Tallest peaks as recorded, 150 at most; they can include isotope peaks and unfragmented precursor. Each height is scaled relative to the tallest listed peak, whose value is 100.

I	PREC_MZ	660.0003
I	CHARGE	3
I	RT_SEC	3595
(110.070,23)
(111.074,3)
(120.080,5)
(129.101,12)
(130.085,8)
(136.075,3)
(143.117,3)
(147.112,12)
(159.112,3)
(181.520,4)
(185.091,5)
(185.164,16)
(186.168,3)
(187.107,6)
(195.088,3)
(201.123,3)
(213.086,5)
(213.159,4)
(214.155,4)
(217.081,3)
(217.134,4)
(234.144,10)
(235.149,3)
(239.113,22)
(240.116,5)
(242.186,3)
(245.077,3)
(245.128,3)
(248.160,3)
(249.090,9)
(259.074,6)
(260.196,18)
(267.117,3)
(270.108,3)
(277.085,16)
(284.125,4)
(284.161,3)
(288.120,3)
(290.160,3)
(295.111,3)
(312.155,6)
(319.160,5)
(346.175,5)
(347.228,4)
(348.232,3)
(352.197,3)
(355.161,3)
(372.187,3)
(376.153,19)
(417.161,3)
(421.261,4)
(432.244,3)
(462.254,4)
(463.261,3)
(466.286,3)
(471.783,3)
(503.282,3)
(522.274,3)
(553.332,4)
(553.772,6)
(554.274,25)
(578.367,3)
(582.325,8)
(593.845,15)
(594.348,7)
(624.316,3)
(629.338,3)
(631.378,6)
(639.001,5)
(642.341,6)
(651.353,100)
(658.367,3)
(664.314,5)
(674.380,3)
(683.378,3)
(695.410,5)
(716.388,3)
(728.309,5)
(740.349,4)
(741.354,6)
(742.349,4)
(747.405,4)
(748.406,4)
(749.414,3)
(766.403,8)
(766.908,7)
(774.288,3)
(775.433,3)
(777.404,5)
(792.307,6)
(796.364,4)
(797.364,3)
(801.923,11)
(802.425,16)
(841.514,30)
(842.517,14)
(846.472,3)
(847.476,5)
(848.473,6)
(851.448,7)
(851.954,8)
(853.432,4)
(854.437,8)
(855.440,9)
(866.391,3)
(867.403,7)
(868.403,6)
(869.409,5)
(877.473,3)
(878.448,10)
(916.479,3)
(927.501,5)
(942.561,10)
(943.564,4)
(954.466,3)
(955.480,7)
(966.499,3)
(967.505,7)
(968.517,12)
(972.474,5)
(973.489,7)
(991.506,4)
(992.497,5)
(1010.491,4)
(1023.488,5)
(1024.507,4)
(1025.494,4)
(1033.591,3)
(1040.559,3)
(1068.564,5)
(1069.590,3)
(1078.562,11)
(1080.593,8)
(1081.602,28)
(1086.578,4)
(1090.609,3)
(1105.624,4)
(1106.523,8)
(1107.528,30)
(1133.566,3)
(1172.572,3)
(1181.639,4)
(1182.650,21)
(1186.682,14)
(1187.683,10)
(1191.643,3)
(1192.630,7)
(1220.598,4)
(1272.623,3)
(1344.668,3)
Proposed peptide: M[Oxidation]EVATDEPFTPIKQDIK 99%
Calculated monoisotopic mass: 1976.9765 Da | Cleavages seen: 11 of 16 | Order taken from the database: M1-E2, T5-D6, P8-F9, P11-I12, Q14-D15
Ion assignments:
y1: 147.112
y2: 260.196
y4: 503.282
y5: 631.378
y7: 841.514
y7++: 421.261
y8: 942.561
y8++: 471.783
y10: 1186.682
y10++: 593.845
y11++: 658.367
y13++: 766.403
y14++: 801.923
y15++: 851.448
b2: 277.085
b3: 376.153
b7: 792.307
y1-H2O: 129.101
y1-NH3: 130.085
y2-H2O: 242.186
b2-CH4SO: 213.086
b2-H2O: 259.074
b3-CH4SO: 312.155
b7-CH4SO: 728.309
a2: 249.090
internal-ATD-H2O: 270.108
internal-ATD: 288.120
internal-PFT: 346.175
internal-KQD: 372.187
internal-ATDE: 417.161
internal-PIKQD: 582.325
internal-PIKQDI: 695.410
F immonium: 120.080
y10++ isotope: 594.348
y13++ isotope: 766.908
y14++ isotope: 802.425
y7 isotope: 842.517
y15++ isotope: 851.954
y8 isotope: 943.564
y10 isotope: 1187.683

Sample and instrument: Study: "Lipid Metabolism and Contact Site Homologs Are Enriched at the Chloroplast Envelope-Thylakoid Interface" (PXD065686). Taxonomy: Lathyrus oleraceus. Sample conditions: material: chloroplast membrane fraction; extract: sucrose gradient membrane fraction, in-gel tryptic digest. The enzyme used for digestion was trypsin. Spectrometer: Orbitrap Eclipse.